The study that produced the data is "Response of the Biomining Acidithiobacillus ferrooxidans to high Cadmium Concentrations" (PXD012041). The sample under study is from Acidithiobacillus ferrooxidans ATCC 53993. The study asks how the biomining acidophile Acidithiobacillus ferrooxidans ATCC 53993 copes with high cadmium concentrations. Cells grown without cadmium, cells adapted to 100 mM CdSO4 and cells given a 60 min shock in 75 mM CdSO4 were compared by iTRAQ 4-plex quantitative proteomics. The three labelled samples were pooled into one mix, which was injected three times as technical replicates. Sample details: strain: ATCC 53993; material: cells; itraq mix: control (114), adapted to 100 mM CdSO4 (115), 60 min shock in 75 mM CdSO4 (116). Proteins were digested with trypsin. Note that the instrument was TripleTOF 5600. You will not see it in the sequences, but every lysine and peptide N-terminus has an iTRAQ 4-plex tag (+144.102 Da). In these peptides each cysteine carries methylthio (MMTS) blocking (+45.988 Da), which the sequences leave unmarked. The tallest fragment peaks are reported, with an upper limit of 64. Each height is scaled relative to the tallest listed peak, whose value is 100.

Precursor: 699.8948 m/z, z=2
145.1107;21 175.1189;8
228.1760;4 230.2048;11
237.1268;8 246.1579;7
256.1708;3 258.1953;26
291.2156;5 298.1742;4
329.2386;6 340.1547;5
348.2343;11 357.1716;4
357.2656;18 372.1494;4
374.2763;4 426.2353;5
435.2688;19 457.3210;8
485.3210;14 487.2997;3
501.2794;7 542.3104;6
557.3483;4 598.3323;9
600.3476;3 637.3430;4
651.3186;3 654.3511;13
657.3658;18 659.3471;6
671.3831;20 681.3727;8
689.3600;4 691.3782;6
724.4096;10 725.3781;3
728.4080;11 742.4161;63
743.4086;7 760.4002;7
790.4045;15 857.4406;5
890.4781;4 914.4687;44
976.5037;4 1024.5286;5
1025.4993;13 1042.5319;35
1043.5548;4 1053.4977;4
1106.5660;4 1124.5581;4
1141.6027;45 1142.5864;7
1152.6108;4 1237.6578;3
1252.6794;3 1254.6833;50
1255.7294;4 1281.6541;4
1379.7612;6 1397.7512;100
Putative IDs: {"LVQGDAPSLQAR": 0.99}
Modifications: only the fixed ones
Chemical formula: C57[13C]3H103N18[15N]O19
Error: +0.1 ppm
Backbone bonds with an ion: 9 of 11
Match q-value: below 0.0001
Protein match: Uncharacterized protein (DN052_09715, A0A2W1K3F0)
Order taken from the database: P7-S8, L9-Q10
Peak annotations: y1+ +R 175.1189 | y2+ +A 246.1579 | y4+ +LQ 487.2997 | y6+ +PS 671.3831 | y7+ +A 742.4161 | y8+ +D 857.4406 | y9+ +G 914.4687 | y10+ +Q 1042.5319 | y11+ +V 1141.6027 | b1+ +L 258.1953 | b2+ +V 357.2656 | b3+ +Q 485.3210 | b5+ +GD 657.3658 | b6+ +A 728.4080 | y6-NH3+ 654.3511 | y7-H2O+ 724.4096 | y10-H2O+ 1024.5286 | y10-NH3+ 1025.4993 | y11-NH3+ 1124.5581 | a3+ 457.3210 | p-NH3++ 691.3782 | internal PSL 298.1742 | internal QGDA 372.1494 | internal PSLQ 426.2353 | intact tag 145.1107